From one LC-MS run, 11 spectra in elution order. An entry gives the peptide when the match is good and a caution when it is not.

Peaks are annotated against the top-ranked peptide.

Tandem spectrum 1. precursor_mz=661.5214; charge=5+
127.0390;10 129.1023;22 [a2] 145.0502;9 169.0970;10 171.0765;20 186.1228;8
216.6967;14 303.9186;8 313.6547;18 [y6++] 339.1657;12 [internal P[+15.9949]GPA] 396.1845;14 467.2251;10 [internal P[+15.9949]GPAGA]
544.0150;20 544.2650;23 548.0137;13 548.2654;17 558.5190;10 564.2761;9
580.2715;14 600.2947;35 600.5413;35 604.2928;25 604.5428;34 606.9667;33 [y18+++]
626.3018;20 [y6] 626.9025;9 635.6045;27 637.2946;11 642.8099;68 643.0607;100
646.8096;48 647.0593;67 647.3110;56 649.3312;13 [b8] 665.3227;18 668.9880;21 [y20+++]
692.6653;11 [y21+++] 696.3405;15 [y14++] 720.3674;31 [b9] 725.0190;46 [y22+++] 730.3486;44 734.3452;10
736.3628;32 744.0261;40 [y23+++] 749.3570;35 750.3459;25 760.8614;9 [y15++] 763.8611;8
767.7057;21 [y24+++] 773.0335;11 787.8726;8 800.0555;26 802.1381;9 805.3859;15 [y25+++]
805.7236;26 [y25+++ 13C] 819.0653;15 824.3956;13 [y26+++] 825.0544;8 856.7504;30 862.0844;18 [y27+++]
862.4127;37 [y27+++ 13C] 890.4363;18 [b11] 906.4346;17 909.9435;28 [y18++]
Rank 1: VGPP[+15.9949]GPAGAP[+15.9949]GP[+15.9949]AGPAGEP[+15.9949]GKEGP[+15.9949]PGLRGDP[+15.9949]GSHGR, probability 0.15; else VGP[+15.9949]P[+15.9949]GPAGAPGP[+15.9949]AGPAGEP[+15.9949]GKEGPP[+15.9949]GLRGDP[+15.9949]GSHGR, probability 0.10; else VGP[+15.9949]P[+15.9949]GPAGAP[+15.9949]GPAGPAGEP[+15.9949]GKEGP[+15.9949]PGLRGDP[+15.9949]GSHGR, probability 0.10
These differ only in where the modification sits.

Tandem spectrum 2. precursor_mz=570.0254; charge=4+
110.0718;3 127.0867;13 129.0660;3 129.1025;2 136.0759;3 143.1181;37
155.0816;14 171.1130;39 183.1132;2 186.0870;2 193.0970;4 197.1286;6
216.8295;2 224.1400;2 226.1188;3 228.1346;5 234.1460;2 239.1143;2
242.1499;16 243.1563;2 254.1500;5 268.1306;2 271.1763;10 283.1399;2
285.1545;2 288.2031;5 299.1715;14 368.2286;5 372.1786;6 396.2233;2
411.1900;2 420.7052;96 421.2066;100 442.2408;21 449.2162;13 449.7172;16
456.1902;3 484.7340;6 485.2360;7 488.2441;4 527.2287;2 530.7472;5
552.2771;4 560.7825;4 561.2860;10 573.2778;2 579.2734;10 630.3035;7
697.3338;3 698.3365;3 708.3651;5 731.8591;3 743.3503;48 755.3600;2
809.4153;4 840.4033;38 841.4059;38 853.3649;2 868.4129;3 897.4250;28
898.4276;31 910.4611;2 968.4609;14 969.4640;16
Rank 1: unidentified

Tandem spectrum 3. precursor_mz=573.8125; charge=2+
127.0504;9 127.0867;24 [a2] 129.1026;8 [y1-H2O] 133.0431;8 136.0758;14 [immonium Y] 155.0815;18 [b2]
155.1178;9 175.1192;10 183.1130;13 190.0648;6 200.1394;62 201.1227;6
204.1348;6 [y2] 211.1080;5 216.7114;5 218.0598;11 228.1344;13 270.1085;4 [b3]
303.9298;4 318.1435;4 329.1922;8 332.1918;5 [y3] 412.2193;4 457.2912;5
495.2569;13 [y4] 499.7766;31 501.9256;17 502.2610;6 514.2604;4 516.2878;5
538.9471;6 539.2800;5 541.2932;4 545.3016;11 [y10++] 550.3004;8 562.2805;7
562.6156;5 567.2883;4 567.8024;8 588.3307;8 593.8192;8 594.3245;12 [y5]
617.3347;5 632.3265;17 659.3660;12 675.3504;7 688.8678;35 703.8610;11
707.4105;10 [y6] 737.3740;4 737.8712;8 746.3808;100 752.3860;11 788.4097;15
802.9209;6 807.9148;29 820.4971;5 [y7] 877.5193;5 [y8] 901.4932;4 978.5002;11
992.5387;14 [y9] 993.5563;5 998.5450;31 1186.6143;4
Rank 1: GPN[+0.9840]GLLVYQGK, probability 0.99
Modified residues: deamidation on N3

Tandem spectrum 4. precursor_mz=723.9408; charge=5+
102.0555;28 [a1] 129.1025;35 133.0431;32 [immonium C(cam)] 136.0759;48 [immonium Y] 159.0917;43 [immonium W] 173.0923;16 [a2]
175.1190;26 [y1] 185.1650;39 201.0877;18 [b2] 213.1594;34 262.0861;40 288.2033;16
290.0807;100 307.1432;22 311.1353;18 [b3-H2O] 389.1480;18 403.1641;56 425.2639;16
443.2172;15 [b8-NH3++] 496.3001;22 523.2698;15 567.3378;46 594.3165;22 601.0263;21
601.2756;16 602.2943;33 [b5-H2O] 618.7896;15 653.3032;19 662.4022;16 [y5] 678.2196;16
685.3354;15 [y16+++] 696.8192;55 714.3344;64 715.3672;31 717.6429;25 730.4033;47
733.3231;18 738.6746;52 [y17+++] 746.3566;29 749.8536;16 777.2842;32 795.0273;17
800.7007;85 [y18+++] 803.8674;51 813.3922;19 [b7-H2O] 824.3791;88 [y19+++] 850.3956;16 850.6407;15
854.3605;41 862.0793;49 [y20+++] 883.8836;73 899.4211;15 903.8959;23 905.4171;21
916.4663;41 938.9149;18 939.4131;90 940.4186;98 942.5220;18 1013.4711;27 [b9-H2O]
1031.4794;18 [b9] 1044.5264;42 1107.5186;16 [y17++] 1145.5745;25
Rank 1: EAQKYPNAELAWC[+57.0215]QEEHKNQGYYDYVKPR at M+1, probability 0.70; else EAQKYPNAELAWC[+57.0215]QEEHKN[+0.9840]QGYYDYVKPR, probability 0.10
Either deamidation, or the instrument picked a heavier isotope.

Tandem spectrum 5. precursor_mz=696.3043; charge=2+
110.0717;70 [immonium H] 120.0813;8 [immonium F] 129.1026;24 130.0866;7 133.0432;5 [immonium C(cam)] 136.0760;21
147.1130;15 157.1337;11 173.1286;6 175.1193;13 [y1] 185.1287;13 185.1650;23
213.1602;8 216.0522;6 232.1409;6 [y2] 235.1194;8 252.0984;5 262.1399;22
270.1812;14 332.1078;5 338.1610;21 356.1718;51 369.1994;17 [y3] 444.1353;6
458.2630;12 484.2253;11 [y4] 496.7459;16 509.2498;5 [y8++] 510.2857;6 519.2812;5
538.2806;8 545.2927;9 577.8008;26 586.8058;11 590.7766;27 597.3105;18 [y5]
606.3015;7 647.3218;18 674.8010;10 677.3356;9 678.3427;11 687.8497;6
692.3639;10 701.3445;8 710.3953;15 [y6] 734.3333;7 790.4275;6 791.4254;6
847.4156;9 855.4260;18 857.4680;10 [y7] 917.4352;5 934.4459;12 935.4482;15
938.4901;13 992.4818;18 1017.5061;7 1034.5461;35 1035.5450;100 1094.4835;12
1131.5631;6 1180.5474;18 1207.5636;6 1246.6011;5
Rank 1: [+43.0058]-SEDC[+57.0215]FILDHGR, probability 0.70

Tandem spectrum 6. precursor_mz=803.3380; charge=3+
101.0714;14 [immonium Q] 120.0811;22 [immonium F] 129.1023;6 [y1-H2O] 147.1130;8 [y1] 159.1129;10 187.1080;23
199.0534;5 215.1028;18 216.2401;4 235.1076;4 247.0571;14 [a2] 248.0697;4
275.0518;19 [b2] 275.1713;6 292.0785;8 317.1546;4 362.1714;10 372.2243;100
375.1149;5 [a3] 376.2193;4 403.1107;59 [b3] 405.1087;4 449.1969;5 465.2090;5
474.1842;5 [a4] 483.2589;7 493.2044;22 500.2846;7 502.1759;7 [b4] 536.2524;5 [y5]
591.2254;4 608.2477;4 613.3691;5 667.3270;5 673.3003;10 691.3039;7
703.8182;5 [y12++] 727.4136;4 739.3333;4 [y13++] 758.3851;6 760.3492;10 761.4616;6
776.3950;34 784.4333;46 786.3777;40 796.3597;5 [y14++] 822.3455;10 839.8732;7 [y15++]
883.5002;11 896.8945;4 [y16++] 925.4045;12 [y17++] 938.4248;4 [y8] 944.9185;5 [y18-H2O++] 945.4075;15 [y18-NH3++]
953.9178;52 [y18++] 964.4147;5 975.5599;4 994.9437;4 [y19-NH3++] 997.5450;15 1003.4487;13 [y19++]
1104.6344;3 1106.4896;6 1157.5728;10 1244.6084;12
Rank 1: C[+39.9949]MQVGGNSNASSFFHQHGC[+57.0215]ATK, probability 0.75

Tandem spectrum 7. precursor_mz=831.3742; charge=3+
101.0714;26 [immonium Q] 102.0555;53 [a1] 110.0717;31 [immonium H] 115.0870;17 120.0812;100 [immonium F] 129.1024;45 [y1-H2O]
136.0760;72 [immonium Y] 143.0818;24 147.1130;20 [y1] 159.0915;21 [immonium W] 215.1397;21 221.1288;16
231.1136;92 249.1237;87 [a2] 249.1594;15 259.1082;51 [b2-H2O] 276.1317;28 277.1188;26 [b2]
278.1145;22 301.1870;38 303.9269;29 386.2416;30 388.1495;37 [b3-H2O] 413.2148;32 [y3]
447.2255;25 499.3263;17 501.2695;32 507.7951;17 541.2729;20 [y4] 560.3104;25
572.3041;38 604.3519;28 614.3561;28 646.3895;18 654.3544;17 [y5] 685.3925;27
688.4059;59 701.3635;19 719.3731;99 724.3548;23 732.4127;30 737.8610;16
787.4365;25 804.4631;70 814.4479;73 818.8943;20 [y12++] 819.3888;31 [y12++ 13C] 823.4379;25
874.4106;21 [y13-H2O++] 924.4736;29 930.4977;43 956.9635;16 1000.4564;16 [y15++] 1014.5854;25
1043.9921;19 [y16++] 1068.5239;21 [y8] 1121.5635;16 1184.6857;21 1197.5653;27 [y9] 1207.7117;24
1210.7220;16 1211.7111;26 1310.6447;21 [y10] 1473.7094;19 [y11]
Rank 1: EFESSFQ[+0.9840]YYLENNWLQHEK, probability 0.95
Modified residues: deamidation on Q7

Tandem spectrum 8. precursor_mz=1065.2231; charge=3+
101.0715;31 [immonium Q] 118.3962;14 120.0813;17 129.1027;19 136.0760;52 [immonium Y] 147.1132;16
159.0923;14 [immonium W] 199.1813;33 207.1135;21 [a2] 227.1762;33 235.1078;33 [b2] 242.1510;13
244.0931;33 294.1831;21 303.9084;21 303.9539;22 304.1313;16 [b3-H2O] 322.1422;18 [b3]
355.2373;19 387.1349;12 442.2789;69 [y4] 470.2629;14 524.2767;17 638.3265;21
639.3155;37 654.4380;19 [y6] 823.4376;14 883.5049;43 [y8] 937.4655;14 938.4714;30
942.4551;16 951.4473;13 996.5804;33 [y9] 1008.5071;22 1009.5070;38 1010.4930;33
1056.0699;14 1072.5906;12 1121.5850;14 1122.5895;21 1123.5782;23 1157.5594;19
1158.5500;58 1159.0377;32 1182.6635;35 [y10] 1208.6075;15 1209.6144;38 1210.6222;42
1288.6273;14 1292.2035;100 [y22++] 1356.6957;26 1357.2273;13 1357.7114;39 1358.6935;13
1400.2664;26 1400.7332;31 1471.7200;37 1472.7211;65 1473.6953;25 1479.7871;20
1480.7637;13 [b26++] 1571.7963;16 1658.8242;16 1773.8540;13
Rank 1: YASASEPTEIYRTELQGLWINDIVPIGR at M+2, probability 0.50; else YASASEPTEIYRTELQ[+0.9840]GLWINDIVPIGR at M+1, probability 0.40
Either deamidation, or the instrument picked a heavier isotope.

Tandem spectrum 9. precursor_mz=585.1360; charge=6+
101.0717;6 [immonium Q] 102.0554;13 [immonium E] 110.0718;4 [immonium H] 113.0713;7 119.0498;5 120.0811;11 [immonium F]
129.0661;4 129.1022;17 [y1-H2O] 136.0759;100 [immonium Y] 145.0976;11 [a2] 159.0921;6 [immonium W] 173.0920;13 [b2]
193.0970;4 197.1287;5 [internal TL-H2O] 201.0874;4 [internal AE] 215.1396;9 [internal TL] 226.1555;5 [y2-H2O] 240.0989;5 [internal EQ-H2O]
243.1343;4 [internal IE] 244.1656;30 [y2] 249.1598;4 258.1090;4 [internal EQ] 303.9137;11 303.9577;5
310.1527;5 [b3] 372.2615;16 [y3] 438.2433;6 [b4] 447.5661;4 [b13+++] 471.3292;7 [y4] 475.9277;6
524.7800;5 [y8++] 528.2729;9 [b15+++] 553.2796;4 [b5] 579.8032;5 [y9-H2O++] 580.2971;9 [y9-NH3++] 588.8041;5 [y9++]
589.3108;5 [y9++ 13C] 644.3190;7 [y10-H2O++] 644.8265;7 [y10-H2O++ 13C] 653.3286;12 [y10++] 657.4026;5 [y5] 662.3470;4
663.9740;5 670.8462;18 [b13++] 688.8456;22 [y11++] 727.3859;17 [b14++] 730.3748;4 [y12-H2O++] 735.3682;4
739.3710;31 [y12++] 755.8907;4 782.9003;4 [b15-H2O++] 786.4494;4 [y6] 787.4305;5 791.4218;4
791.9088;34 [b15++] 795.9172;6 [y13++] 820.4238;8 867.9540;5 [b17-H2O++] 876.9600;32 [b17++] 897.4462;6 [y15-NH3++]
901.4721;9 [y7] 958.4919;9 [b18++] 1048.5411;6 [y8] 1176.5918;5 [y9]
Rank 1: TAHKN[+0.9840]GSTLKETAIELGYLTAEQFDEWVKPK, probability 0.90
Modified residues: deamidation on N5

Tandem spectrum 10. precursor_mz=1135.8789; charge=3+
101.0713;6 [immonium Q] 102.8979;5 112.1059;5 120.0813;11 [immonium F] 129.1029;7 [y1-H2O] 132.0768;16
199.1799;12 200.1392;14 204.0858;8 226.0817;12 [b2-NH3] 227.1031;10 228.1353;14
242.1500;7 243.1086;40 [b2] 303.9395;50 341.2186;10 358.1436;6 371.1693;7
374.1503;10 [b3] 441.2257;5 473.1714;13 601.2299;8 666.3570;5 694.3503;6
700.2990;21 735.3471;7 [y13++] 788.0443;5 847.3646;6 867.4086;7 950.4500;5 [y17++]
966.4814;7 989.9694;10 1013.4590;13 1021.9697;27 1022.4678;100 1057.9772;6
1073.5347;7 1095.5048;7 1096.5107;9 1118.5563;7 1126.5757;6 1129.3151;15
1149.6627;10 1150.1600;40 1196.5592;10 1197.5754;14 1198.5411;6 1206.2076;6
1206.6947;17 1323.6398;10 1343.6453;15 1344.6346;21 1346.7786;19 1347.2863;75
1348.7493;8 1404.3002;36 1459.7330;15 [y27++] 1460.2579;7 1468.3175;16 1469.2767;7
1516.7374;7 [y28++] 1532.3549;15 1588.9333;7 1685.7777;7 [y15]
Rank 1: NQMNGTLTAVESFLTIN[+0.9840]TGPEGLC[+57.0215]IHDGTWK, probability 0.45; else NQMN[+0.9840]GTLTAVESFLTINTGPEGLC[+57.0215]IHDGTWK, probability 0.10
These differ only in where the modification sits.

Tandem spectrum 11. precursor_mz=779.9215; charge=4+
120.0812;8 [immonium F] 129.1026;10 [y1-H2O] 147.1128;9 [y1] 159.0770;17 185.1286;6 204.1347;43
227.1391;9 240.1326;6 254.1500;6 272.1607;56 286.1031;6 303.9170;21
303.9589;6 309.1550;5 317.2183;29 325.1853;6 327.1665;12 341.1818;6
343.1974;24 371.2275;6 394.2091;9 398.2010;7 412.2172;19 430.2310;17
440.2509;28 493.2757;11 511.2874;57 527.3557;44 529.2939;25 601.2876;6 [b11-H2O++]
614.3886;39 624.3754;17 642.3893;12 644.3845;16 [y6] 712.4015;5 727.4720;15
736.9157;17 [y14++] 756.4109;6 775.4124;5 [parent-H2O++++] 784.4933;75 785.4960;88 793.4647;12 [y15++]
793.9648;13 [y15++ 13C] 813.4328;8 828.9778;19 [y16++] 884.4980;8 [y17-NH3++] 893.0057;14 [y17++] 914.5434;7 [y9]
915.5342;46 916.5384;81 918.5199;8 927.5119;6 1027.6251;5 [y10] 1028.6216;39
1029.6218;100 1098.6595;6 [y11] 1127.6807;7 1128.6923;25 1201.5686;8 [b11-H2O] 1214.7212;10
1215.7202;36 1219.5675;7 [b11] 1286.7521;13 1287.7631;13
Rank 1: FFNHLSAVSESIQALGW[+31.9898]VALAAKPGPFVK, probability 0.40

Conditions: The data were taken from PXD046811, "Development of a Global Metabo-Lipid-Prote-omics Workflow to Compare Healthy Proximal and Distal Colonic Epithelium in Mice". Organism of origin: Mus musculus. Conditions of this sample: genotype: wild type; health: healthy. Proteins were proteolysed with trypsin. The spectra come from Q Exactive HF-X, and fragmentation was by HCD.